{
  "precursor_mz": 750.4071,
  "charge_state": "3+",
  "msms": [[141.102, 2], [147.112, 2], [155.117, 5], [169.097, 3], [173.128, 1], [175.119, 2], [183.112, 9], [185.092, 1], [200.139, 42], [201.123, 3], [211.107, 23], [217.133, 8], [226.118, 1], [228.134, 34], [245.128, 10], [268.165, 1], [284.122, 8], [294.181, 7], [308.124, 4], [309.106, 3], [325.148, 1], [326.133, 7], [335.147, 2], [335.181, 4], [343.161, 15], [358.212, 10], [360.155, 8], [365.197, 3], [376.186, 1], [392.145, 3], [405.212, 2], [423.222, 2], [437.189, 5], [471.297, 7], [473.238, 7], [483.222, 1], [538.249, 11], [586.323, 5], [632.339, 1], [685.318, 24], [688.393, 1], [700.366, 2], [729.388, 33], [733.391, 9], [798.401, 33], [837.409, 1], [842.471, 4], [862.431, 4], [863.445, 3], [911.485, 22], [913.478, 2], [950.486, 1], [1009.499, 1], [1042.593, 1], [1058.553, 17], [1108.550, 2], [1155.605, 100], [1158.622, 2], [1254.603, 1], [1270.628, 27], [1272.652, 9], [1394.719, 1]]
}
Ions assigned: 175.12 y1+ | 365.20 y7++ | 632.34 y6+ | 729.39 y7+ | 842.47 y8+ | 950.49 b8+ | 1042.59 y10+ | 1108.55 b10+
Best hit: VLGLC[+57.0215]M[+15.9949]FLTGVSLLPAVSAER - probable
PTMs: carbamidomethylation on C5 and oxidation on M6; Formula: C100H169N25O29S2; Precursor mass error: +1.6 ppm; Cleavages seen: 7 of 20; Source protein: Mas-related G-protein coupled receptor member F (MRGPRF, Q96AM1); Residues: 121-141; Species: Homo sapiens

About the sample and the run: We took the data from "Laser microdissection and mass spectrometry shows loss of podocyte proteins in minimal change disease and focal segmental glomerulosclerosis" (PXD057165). In terms of species, the sample is from Homo sapiens. Proteins were proteolysed with trypsin. The measurements were made on Q Exactive.